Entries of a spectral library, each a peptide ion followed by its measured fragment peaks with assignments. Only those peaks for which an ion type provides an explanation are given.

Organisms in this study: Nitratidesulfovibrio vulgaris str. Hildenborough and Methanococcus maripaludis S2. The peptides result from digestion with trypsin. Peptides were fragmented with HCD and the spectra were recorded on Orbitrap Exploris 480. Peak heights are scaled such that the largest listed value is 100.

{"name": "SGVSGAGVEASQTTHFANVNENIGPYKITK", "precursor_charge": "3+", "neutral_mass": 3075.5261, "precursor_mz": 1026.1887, "peaks": [[129.103,35,"y1-H2O"],[145.061,26,"b2"],[244.130,91,"b3"],[248.161,26,"y2"],[273.119,24,"internal SGAG"],[313.152,26,"b4-H2O"],[331.162,58,"b4"],[361.244,19,"y3"],[370.173,30,"b5-H2O"],[388.184,30,"b5"],[431.226,60,"a6"],[441.209,56,"b6-H2O"],[459.221,72,"b6"],[498.232,55,"b7-H2O"],[516.244,39,"b7"],[587.316,37,"a8"],[597.300,31,"b8-H2O"],[615.310,49,"b8"],[744.355,24,"b9"],[749.460,23,"y6"],[806.478,94,"y7"],[919.575,20,"y8"],[1020.518,61,"prec-NH3+++"],[1033.609,31,"y9"],[1131.591,47,"y20++"],[1158.582,22,"y21-NH3++"],[1167.109,59,"y21++"],[1222.611,22,"y22-H2O++"],[1223.117,68,"y22-NH3++"],[1231.622,99,"y22++"],[1276.695,42,"y11"],[1301.162,44,"y24-NH3++"],[1309.677,100,"y24++"],[1345.194,24,"y25++"],[1373.712,34,"y26++"],[1408.710,29,"y27-NH3++"],[1417.228,44,"y27++"]]}
Assignment confidence: secure